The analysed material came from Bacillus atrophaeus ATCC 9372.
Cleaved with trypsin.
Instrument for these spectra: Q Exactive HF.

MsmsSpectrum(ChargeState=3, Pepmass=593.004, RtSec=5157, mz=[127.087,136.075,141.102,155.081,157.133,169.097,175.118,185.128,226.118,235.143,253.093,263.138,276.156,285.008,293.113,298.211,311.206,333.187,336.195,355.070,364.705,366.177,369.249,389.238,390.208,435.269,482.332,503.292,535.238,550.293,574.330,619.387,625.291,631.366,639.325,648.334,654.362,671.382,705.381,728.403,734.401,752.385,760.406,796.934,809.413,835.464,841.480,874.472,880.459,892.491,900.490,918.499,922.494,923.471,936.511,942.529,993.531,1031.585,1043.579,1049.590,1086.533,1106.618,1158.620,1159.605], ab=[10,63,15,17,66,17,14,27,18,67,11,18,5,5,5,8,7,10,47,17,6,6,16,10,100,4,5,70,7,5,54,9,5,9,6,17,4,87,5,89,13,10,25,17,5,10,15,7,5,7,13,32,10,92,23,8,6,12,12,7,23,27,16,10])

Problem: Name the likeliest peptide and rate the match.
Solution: AIIAIHDTTLGPALGGTR
Estimated confidence: 0.99

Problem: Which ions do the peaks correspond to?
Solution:
* 175.118 = y1+ +R
* 333.187 = y3+ +GT
* 390.208 = y4+ +G
* 503.292 = y5+ +L
* 574.330 = y6+ +A
* 671.382 = y7+ +P
* 336.195 = y7++
* 728.403 = y8+ +G
* 364.705 = y8++
* 841.480 = y9+ +L
* 942.529 = y10+ +T
* 1043.579 = y11+ +T
* 648.334 = y13++ +HD
* 796.934 = y16++ +IAI
* 185.128 = b2+ +AI
* 298.211 = b3+ +I
* 369.249 = b4+ +A
* 482.332 = b5+ +I
* 619.387 = b6+ +H
* 835.464 = b8+ +DT
* 936.511 = b9+ +T
* 1049.590 = b10+ +L
* 1106.618 = b11+ +G
* 639.325 = y13-H2O++
* 918.499 = b9-H2O+
* 1031.585 = b10-H2O+
* 157.133 = a2+
* 127.087 = internal GP-CO
* 141.102 = internal PA-CO
* 155.081 = internal GP
* 169.097 = internal PA
* 226.118 = internal GPA
* 253.093 = internal HD
* 366.177 = internal IHD
* 435.269 = internal IAIH
Likely interfering peptide: VYYEELLEK (2+), giving b2+ 263.138, y2+ 276.156, y3+ 389.238, y5+ 631.366, y6+ 760.406, y7+ 923.471, y8+ 1086.533